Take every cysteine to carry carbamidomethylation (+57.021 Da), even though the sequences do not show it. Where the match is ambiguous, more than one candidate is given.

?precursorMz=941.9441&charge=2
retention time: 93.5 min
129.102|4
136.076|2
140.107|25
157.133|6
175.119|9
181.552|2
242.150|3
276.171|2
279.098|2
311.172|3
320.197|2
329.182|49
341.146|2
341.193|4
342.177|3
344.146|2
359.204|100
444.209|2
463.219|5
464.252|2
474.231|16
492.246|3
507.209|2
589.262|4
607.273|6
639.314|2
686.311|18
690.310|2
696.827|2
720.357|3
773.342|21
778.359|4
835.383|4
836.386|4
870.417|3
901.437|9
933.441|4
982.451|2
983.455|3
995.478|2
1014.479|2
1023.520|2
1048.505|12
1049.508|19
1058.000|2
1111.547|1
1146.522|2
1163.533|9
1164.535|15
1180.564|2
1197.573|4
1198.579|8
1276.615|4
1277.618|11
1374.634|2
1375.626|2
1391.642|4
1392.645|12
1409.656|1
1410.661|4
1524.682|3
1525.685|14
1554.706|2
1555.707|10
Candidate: SGK[Propionyl]YDLDFKSPDDPSR [likely]
Fragment matches: 136.076 [imm Y], 175.119 [y1], 242.150 [int. GK[Propionyl]], 276.171 [int. FK], 279.098 [int. YD], 311.172 [b3-H2O], 329.182 [b3], 341.193 [y3-H2O], 342.177 [y3-NH3], 344.146 [int. DLD], 359.204 [y3], 463.219 [int. K[Propionyl]YD], 464.252 [a4], 474.231 [y4], 492.246 [b4], 507.209 [int. YDLD], 589.262 [y5], 607.273 [b5], 686.311 [y6], 720.357 [b6], 773.342 [y7], 835.383 [b7], 901.437 [y8], 982.451 [b8], 1048.505 [y9], 1163.533 [y10], 1197.573 [b10], 1276.615 [y11], 1391.642 [y12], 1409.656 [b12], 1524.682 [b13], 1554.706 [y13]

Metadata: The study covers Escherichia coli and Homo sapiens. Experimental condition: strain: A549; material: cells; treatment: no fixation; dose: 1 mM labeling reagent; time: 30 min labeling; medium: Ham's F-12K with 10% FBS. For digestion, trypsin was used. Fragment spectra were generated by HCD and measured on Orbitrap Eclipse.